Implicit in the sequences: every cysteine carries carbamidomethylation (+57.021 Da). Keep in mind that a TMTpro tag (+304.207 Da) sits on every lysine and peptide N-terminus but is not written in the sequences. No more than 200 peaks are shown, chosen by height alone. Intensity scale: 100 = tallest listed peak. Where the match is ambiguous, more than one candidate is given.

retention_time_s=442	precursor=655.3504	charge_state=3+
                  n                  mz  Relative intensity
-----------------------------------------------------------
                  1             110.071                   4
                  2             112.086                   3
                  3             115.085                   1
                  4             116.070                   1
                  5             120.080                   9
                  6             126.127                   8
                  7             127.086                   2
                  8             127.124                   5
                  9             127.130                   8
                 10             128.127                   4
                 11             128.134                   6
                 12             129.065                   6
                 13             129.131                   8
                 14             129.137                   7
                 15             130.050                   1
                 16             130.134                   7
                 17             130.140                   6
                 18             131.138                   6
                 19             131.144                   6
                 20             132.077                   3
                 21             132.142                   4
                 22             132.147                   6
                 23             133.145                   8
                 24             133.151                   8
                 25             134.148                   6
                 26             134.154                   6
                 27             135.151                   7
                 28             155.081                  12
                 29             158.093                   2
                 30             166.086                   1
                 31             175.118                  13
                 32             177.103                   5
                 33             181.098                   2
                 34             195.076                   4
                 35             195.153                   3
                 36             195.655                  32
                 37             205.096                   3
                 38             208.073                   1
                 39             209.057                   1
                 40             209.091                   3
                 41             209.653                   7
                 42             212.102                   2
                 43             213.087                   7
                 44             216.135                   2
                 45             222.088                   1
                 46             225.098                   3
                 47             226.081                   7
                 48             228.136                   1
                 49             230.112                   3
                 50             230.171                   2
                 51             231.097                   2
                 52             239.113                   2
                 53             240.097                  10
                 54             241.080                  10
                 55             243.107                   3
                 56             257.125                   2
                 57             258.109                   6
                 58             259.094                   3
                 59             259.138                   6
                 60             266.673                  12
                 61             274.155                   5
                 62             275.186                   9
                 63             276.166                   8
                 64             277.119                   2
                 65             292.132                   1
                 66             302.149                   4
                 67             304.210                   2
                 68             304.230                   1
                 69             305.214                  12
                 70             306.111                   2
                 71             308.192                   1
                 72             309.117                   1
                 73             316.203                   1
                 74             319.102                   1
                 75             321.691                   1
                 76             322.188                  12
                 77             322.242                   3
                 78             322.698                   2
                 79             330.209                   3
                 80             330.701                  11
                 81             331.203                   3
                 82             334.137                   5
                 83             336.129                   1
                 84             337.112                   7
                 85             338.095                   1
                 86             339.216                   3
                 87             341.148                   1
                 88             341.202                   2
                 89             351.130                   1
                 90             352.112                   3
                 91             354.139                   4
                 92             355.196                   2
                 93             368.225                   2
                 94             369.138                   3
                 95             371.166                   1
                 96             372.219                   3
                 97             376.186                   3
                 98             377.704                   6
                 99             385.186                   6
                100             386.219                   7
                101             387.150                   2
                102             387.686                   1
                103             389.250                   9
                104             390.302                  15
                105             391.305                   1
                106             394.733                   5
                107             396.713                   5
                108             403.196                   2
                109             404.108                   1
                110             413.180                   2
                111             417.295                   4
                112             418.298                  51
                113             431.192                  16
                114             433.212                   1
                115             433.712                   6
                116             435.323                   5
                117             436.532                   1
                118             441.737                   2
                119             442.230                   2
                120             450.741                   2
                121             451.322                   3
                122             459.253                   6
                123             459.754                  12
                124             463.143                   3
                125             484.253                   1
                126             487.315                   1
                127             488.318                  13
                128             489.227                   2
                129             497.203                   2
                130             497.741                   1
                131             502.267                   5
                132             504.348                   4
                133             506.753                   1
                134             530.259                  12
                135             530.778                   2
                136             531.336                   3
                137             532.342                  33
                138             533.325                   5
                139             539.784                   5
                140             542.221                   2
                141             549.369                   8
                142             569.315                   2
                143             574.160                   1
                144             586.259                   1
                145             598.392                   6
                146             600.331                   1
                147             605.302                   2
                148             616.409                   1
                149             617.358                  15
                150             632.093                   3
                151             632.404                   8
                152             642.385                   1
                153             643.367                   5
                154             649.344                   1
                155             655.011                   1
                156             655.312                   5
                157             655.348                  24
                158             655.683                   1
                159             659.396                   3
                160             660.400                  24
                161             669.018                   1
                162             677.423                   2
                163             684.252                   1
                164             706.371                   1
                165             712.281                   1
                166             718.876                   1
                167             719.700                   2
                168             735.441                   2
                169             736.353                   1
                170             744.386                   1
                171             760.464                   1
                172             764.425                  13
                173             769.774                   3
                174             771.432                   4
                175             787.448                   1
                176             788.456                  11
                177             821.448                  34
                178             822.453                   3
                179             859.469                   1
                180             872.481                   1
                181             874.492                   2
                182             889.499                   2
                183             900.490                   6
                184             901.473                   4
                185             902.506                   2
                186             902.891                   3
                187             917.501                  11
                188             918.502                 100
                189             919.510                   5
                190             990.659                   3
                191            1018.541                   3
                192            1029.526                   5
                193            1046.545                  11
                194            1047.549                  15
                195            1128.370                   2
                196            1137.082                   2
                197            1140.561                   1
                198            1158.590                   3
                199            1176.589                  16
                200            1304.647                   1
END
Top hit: INQQEEPGFEVITR
Confidence: 99%
PTMs: only the fixed ones | Chemical formula: C80[13C]7H139N21[15N]2O28 | Monoisotopic mass: 1963.0335 Da | Precursor error: -2.1 ppm | Share of listed intensity explained: 67% | Bond coverage: 13 of 13 | Residues whose order the peaks leave open: none
Fragment matches:
918.502,y8
418.298,b1
821.448,y7
532.342,b2
660.400,b3
655.348,precursor^3+
431.192,EPGF internal
1176.589,y10
1047.549,y9
617.358,y5
390.302,a1
175.118,y1
488.318,y4
764.425,y6
459.754,y8^2+
155.081,PG internal
530.259,PGFEV internal
305.214,tag ion
917.501,b5
788.456,b4
1046.545,b6
241.080,EE-H2O internal
240.097,QE-H2O internal
120.080,immonium F
389.250,y3
127.130,tag reporter
276.166,y2
133.151,tag reporter
129.131,tag reporter
126.127,tag reporter
632.404,a3
133.145,tag reporter
130.134,tag reporter
129.137,tag reporter
135.151,tag reporter
134.148,tag reporter
134.154,tag reporter
131.138,tag reporter
131.144,tag reporter
258.109,QE internal
259.138,y2-NH3
128.134,tag reporter
130.140,tag reporter
132.147,tag reporter
177.103,GF-CO internal
127.124,tag reporter
919.510,y8 13C
643.367,b3-NH3
1029.526,b6-NH3
334.137,GFE internal
771.432,b4-NH3
302.149,PGF internal
132.142,tag reporter
504.348,a2
128.127,tag reporter
901.473,y8-NH3
259.094,EE internal
369.138,QEE-H2O internal
205.096,GF internal
1158.590,y10-H2O
112.086,immonium R-NH3
822.453,y7 13C
230.112,QE-CO internal
243.107,NQ internal
1018.541,a6
372.219,y3-NH3
376.186,FEV internal
889.499,a5
277.119,FE internal
127.086,PG-CO internal
231.097,EE-CO internal
158.093,y1-NH3
387.150,QEE internal
257.125,QQ internal
391.305,a1 13C
1304.647,y11
371.166,NQQ internal
649.344,precursor-H2O^3+
760.464,a4
600.331,y5-NH3
655.683,precursor^3+ 13C
642.385,b3-H2O

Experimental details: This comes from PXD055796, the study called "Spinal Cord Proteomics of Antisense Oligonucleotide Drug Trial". The sample is from Homo sapiens. Sample details: run type: fraction series; material: spinal cord tissue; extract: high-pH reversed-phase peptide fraction; fraction: 55. The sample was digested using trypsin. Acquired on Orbitrap Astral with HCD.